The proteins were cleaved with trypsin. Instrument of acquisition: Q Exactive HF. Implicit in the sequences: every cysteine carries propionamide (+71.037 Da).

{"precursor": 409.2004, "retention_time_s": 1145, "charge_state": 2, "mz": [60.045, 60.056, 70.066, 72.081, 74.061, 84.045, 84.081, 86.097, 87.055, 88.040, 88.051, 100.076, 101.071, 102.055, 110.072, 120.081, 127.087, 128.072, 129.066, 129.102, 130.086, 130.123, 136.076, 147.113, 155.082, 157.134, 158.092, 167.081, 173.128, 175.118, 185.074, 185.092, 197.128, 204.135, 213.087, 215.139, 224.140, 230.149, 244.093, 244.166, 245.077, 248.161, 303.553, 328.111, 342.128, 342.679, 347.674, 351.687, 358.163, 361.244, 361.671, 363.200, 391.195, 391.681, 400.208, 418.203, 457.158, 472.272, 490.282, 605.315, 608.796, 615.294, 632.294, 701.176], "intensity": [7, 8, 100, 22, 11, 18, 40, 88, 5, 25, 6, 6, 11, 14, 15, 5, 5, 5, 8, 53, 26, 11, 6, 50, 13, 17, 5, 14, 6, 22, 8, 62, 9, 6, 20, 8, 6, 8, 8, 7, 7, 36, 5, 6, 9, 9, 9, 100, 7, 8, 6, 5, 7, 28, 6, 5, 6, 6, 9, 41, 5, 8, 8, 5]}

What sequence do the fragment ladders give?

In neutral form, the 2+ precursor at m/z 409.2004 has a mass of 816.386 Da.

Take water plus a proton (19.018) as the start and read the y series from the C-terminus:
y1 147.113: +128.095 = K
y2 248.161: +101.048 = T
y3 361.244: +113.083 = L/I
y4 490.282: +129.038 = E
y5 605.315: +115.033 = D
Gap from the last y ion to MH+: 212.08 = a gap consistent with D + P

b series (read from the N-terminus; start 1.007, a proton):
b2 213.087: +212.080 = a gap consistent with D + P
b3 328.111: +115.024 = D
b4 457.158: +129.047 = E
From the final b ion to the full peptide (MH+, water subtracted): 342.22 = an unread stretch

These singly charged ions give only part of the sequence: {212.080}DELTK. Each L may be isoleucine.

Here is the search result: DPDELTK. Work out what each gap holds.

212.080 = DP (calculated 212.080)
The peptide's calculated mass is 816.387 Da.

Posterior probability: 99%
Fragment matches: 147.11 (y1); 248.16 (y2); 361.24 (y3); 490.28 (y4); 605.32 (y5); 351.69 (y6++); 213.09 (b2); 328.11 (b3); 457.16 (b4); 129.10 (y1-H2O); 130.09 (y1-NH3); 230.15 (y2-H2O); 472.27 (y4-H2O); 342.68 (y6-H2O++); 88.04 (a1); 185.09 (a2); 197.13 (int(LT-H2O)); 215.14 (int(LT)); 245.08 (int(DE)); 342.13 (int(PDE)); 358.16 (int(DEL)); 70.07 (imm P); 74.06 (imm T); 84.05 (imm E-H2O); 84.08 (imm K-NH3); 86.10 (imm L/I); 102.06 (imm E)